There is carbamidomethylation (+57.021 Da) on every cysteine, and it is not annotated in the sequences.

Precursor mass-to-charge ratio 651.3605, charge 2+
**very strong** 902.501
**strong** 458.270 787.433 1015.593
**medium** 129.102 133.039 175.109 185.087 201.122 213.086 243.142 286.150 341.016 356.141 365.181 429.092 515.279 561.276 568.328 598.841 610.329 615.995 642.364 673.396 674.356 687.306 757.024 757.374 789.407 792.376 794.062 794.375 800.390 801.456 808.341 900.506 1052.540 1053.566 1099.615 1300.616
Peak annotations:
y4 458.270
y6 +TD 674.356
y7 +L 787.433
y8 +L 900.506
y10 +AQ 1099.615
b5 515.279
a2 175.109
precursor-H2O 2+ 642.364
Putative peptide: TTAQLLTDPSVR (likely, 65%); or other (long shot, 35%)
Observed mass: 1300.706 Da

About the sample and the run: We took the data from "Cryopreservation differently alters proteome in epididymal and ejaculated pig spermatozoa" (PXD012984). Organism: Sus scrofa domesticus. The digestion used trypsin. Instrument | TripleTOF 5600.